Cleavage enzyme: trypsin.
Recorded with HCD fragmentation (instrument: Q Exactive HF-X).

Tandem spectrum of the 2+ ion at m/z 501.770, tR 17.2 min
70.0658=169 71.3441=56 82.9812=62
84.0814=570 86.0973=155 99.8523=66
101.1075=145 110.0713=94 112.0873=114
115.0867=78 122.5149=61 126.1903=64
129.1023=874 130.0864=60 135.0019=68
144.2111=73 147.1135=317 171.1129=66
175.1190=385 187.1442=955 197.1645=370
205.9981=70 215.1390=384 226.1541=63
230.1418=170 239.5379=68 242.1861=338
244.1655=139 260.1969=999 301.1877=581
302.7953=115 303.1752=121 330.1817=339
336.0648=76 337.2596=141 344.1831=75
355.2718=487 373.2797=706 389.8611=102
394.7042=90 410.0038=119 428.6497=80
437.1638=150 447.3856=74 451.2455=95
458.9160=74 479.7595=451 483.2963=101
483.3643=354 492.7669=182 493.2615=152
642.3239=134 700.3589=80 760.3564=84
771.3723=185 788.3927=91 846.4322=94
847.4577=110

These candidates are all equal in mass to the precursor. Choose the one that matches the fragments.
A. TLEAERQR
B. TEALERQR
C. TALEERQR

A fits best. Matched b and y ion counts: 9 for A, 4 for B and 4 for C.

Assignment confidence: strong
Peak assignments:
187.14  a2
175.12  y1
215.14  b2
330.18  y5²⁺
771.37  y6-NH3
492.77  p-H2O²⁺
86.10  immonium L/I
493.26  p-NH3²⁺
642.32  y5-NH3
303.18  y2
112.09  immonium R-NH3
451.25  y7²⁺
788.39  y6
394.70  y6²⁺
700.36  b6
344.18  b3